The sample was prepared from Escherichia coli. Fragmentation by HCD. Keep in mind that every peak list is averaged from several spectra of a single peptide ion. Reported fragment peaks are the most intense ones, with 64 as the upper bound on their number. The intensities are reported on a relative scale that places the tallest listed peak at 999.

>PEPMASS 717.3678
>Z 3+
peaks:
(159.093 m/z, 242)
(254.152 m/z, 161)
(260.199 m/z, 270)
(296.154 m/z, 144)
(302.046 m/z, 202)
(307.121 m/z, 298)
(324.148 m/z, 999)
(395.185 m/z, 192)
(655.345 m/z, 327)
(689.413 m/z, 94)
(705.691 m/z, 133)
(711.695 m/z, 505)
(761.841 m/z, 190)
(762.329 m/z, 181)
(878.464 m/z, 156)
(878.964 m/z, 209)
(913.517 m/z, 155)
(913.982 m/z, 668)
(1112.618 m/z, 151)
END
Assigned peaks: 324.148 (b2); 913.982 (y16^2); 711.695 (precursor-17^3); 655.345 (y17^3); 260.199 (y2); 159.093 (imm. W); 878.964 (y15^2 13C); 395.185 (b3); 878.464 (y15^2); 913.517 (y8); 1112.618 (y10); 296.154 (a2); 689.413 (y6)
ID: WHASNKQWAQSHSDKVLK
ID confidence: very likely
PTMs: none; Calculated mass: 2149.0817 Da; Matched intensity: 78%; Bonds covered: 7 of 17